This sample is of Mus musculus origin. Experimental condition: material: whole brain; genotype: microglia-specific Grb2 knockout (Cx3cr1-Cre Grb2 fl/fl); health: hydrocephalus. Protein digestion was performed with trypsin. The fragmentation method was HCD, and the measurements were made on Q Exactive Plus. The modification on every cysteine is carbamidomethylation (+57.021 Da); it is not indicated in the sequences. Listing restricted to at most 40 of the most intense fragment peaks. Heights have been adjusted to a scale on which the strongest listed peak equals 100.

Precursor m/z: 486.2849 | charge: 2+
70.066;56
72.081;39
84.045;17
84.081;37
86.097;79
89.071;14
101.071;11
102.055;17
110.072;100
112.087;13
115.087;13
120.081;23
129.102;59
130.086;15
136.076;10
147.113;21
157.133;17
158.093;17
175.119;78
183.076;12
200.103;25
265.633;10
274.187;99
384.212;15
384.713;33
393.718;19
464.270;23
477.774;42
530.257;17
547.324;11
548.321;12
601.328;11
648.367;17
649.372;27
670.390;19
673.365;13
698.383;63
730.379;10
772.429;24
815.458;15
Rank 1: RLTPTEVR
Match probability: 99%
Mods: none
Elemental formula: C41H74N14O13
Theoretical neutral mass: 970.5560 Da
Precursor mass error: -0.8 ppm
Share of listed intensity explained: 49%
Bonds covered: 4 of 7
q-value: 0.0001
From protein: Proteasome subunit alpha type-2 (Psma2, P49722)
Taxon: Mus musculus
Residues the ladder does not order: L2-T3, P4-E6
Peak labels:
* 274.187 = y(2)+
* 86.097 = immonium L/I
* 175.119 = y(1)+
* 698.383 = b(6)+
* 70.066 = immonium P
* 477.774 = parent-NH3++
* 72.081 = immonium V
* 670.390 = a(6)+
* 84.045 = immonium E-H2O
* 102.055 = immonium E
* 158.093 = y(1)-NH3+
* 815.458 = y(7)+
* 112.087 = immonium R-NH3
* 601.328 = y(5)+